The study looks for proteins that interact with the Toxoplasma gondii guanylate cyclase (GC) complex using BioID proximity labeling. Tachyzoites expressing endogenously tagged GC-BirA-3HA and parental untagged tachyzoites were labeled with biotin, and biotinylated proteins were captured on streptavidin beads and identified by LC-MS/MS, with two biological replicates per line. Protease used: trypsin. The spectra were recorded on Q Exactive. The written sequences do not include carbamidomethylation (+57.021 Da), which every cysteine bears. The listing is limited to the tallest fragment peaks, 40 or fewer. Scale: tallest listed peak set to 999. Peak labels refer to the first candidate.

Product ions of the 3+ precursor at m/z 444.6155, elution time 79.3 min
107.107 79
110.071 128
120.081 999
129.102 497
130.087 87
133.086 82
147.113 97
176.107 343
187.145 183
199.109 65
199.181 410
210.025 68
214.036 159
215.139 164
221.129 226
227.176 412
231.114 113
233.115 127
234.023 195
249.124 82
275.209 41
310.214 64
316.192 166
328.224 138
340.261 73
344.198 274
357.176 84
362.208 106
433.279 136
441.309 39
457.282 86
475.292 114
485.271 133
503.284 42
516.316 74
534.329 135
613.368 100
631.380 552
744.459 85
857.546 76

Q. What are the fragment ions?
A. 147.11 y1+; 275.21 y2+; 433.28 y4+; 534.33 y5+; 631.38 y6+; 316.19 y6++; 744.46 y7+; 857.55 y8+; 249.12 b2+; 362.21 b3+; 475.29 b4+; 129.10 y1-H2O+; 130.09 y1-NH3+; 516.32 y5-H2O+; 613.37 y6-H2O+; 231.11 b2-H2O+; 344.20 b3-H2O+; 457.28 b4-H2O+; 221.13 a2+; 187.15 TL-CO internal; 199.11 PT internal; 199.18 LL-CO internal; 215.14 TL internal; 227.18 LL internal; 310.21 TLL-H2O internal; 328.22 TLL internal; 340.26 LLL internal; 357.18 PTGT internal; 441.31 TLLL internal; 485.27 PTGTK internal; 120.08 F immonium

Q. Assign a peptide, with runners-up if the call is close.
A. FTLLLLPTGTKK (prob. 99%)

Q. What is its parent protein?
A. Proliferation-associated protein 2G4, putative (BN1205_109470, B9QP72), residues 400 to 411.

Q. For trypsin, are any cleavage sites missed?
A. Count: 1. Location: after K11.